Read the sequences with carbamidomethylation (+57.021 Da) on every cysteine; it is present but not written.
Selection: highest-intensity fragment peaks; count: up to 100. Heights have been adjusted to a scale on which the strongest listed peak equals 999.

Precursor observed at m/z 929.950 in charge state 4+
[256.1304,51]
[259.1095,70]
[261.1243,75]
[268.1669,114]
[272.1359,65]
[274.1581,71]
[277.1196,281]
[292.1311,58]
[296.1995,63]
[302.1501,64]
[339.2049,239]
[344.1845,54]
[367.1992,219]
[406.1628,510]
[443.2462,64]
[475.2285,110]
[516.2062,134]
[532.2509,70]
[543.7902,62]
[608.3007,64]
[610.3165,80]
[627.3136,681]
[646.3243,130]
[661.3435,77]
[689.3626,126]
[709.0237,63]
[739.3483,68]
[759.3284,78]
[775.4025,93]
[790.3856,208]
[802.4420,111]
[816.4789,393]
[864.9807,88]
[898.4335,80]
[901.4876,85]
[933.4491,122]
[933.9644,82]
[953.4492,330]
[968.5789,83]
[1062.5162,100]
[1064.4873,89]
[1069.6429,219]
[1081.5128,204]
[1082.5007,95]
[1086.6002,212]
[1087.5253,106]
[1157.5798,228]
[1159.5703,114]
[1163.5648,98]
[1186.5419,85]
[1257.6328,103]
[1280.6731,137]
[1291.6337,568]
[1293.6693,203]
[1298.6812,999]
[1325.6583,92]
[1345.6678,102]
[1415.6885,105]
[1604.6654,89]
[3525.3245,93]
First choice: RDEDKDKVGNVEYFGLGNSPGFPLQYYPYYGK isolated at M+1
P(correct): 40%
Not ruled out: RDEDKDKVGNVEYFGLGN(deam)SPGFPLQYYPYYGK - 25%; RDEDKDKVGN(deam)VEYFGLGNSPGFPLQYYPYYGK - 20%
Source protein: Sodium/potassium-transporting ATPase subunit beta-1 (ATP1B1, P05026)
Measured neutral mass: 3715.771 Da (M+1 peak)
Interpreted peaks under the best match: 272.1359 is b2, 302.1501 is int PGF, 339.2049 is int PLQ, 367.1992 is y3, 516.2062 is b4, 627.3136 is y5, 646.3243 is y10^2, 759.3284 is b6, 790.3856 is y6, 933.4491 is b16^2, 953.4492 is y7, 1062.5162 is b19^2, 1064.4873 is y8-17, 1081.5128 is y8, 1291.6337 is y10

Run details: The sample was obtained from Homo sapiens. Sample details: material: colon mucosa biopsy (sigmoid); clinical group: ulcerative colitis (non-inflamed tissue); method: nanoLC C18, Q Exactive Plus, positive DDA, label-free. Digested with trypsin. Fragmentation technique: HCD.